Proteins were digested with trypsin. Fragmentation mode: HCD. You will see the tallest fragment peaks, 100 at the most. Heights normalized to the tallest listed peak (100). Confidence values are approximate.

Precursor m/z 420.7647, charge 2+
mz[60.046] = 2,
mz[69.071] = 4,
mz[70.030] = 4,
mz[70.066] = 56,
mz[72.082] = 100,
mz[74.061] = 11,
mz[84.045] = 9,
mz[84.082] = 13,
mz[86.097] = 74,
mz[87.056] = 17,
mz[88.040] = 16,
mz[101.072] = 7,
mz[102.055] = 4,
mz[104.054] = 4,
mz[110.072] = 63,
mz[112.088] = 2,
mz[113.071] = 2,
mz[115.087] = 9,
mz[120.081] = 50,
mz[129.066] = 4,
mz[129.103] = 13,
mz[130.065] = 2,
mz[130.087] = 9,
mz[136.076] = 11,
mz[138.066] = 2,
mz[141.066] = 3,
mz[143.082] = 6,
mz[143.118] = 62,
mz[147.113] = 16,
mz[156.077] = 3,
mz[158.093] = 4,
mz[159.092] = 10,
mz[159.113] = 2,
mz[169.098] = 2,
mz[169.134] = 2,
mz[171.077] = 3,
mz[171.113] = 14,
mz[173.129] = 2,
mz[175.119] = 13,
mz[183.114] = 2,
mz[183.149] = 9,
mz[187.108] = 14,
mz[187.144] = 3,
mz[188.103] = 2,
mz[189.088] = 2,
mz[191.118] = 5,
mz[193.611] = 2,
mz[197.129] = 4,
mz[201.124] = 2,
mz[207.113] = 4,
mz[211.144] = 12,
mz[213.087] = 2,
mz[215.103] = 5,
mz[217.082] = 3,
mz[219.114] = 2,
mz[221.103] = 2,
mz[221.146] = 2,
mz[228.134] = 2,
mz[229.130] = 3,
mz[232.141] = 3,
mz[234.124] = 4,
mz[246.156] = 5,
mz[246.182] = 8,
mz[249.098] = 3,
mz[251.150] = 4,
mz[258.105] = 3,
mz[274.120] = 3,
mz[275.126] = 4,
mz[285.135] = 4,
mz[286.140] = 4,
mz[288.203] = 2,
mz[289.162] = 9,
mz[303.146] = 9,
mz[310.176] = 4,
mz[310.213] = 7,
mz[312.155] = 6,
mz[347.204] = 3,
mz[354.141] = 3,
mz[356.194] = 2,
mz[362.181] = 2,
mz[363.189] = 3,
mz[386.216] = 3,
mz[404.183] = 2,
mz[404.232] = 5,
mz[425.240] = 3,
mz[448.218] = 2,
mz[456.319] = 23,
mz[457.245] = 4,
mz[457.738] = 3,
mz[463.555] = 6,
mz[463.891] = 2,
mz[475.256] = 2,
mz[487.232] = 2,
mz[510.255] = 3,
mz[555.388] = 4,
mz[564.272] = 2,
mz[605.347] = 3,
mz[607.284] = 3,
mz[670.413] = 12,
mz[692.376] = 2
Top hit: AVDVPLVK (0.98)
PTMs: none; Calculated monoisotopic mass: 839.5117 Da; Explained intensity: 54%; Backbone bonds with an ion: 5 of 7
Interpreted peaks:
y1: 147.11
y2: 246.18
y4: 456.32
y5: 555.39
y6: 670.41
b2: 171.11
b3: 286.14
y1-H2O: 129.10
y1-NH3: 130.09
a2: 143.12
internal-VP-CO: 169.13
internal-PL-CO: 183.15
internal-VD-CO: 187.11
internal-VP: 197.13
internal-PL: 211.14
internal-VD: 215.10
internal-VPL: 310.21
internal-DVP: 312.16
internal-DVPL: 425.24
immonium P: 70.07
immonium V: 72.08
immonium K-NH3: 84.08
immonium L/I: 86.10
immonium D: 88.04